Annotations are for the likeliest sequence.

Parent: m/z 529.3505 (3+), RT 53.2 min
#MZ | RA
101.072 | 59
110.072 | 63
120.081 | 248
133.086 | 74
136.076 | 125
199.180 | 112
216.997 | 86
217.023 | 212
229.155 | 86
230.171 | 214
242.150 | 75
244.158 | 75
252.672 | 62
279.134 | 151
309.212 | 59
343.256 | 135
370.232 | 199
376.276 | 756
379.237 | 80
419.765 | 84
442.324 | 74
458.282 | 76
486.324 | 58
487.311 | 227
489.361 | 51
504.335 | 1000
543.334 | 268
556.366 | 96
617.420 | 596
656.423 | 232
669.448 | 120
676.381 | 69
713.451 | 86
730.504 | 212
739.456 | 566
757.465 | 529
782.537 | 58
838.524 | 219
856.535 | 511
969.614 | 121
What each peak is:
- 376.276: y1 +K(+229.16)
- 504.335: y2 +Q
- 252.672: y2^2
- 617.420: y3 +L
- 309.212: y3^2
- 730.504: y4 +L
- 343.256: b1 +(+229.16)-L
- 543.334: b3 +AE
- 656.423: b4 +L
- 757.465: b5 +T
- 856.535: b6 +V
- 969.614: b7 +L
- 486.324: y2-H2O
- 487.311: y2-NH3
- 244.158: y2-NH3^2
- 739.456: b5-H2O
- 838.524: b6-H2O
- 242.150: LQ internal
- 101.072: Imm-Q
- 230.171: tag ion
Call: (+229.16)-LAELTVLLQK(+229.16)
Probability correct: 99%
Chemical formula: C68[13C]8H134N14[15N]2O19
Calculated monoisotopic mass: 1585.0220 Da
Matched intensity: 74%
Bonds covered: 8 of 9
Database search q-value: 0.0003
Organism: Rattus norvegicus
Neutral mass: 1585.030 Da
Order taken from the database: A2-E3

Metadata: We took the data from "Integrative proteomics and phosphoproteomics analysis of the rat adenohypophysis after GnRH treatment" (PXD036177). The sample under study is from Rattus norvegicus. Experimental condition: material: adenohypophysis; multiplexed conditions: negative control and GnRH (gonadorelin) treated. Enzymatic digestion was performed using trypsin. MS/MS on Q Exactive HF, fragmentation by HCD.